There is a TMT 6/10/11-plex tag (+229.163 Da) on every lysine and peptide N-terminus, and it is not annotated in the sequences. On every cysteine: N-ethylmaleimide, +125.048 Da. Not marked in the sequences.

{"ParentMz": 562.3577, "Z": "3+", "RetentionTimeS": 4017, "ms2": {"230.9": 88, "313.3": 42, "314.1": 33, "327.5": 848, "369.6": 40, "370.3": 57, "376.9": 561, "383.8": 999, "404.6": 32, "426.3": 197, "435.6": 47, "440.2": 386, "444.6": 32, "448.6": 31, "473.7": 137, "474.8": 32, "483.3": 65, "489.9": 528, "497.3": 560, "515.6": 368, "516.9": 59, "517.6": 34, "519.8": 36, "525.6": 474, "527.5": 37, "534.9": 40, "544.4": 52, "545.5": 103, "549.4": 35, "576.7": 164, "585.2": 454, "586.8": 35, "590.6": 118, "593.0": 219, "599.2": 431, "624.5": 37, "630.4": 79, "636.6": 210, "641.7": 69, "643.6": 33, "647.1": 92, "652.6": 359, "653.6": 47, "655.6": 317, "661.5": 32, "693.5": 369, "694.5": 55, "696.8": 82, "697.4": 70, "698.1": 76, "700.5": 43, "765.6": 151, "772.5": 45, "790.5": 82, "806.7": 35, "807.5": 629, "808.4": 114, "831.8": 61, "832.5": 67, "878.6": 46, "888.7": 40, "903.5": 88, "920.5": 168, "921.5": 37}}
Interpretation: TLAHLINGFIK (confident)
Mods: only the fixed ones
Mass error: +4.2 ppm
Backbone bonds with an ion: 9 of 10
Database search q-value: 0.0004
Source protein: VPS35 endosomal protein-sorting factor-like (Vps35l, Q8BWQ6)
Neutral mass: 1684.051 Da
Peak assignments: b2-H2O at 426.3; b6^2+ at 440.2; b2 at 444.6; b7^2+ at 497.3; b3 at 515.6; b8^2+ at 525.6; b9^2+ at 599.2; y3 at 636.6; b4 at 652.6; b4 M+1 at 653.6; b10^2+ at 655.6; y4 at 693.5; y4 M+1 at 694.5; b5 at 765.6; y5-NH3 at 790.5; y5 at 807.5; y5 M+1 at 808.4; b6 at 878.6; y6 at 920.5; y6 M+1 at 921.5

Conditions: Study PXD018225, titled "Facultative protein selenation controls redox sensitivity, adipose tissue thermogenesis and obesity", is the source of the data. The sample was taken from Mus musculus. Tissue homogenized with TCEP and iodoacetamide or NEM alkylation, LysC/trypsin digestion, C18 SPE; nanoLC C18 180 min gradient, data-dependent MS/MS on Orbitrap (Fusion/Velos), some experiments with TMT SPS-MS3 quantitation. Enzymatic digestion was performed using trypsin. MS instrument: LTQ Orbitrap Velos | fragmentation: CID. Fragment tolerance: 0.5 m/z.